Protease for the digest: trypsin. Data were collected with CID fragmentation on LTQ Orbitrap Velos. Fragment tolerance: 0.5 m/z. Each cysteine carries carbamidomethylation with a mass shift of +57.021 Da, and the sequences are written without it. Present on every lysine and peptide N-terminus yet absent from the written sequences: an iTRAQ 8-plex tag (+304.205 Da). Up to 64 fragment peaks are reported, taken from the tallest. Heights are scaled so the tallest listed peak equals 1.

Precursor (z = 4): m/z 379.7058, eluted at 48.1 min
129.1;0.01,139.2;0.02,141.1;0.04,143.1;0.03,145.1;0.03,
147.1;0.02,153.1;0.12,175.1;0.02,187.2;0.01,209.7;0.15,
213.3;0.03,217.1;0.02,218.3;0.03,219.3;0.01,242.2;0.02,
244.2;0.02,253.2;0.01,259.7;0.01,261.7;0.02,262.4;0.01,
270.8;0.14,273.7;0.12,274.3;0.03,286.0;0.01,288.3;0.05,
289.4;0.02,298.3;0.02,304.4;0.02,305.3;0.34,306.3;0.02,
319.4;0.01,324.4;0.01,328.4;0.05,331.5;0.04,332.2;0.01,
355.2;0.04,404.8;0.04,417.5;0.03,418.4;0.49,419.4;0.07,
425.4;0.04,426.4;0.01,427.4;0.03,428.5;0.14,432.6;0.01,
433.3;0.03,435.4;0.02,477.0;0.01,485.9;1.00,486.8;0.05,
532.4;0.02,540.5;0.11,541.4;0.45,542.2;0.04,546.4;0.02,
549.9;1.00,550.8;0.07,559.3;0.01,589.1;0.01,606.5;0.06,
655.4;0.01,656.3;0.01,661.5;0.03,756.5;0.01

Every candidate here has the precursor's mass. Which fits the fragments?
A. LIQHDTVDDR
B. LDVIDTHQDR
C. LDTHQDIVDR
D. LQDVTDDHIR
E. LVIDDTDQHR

Candidate D: LQDVTDDHIR. Ion matches (b and y): 6 for A, 8 for B, 5 for C, 19 for D and 7 for E.

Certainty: confident, 99%
Explained peaks: y1 (175.1) | b1++ (209.7) | y4++ (270.8) | b2++ (273.7) | y2 (288.3) | y5++ (328.4) | b1 (418.4) | b1 13C (419.4) | y3 (425.4) | y3 13C (426.4) | y7++ (428.5) | y8++ (485.9) | y4 (540.5) | y9++ (549.9) | b3 (661.5)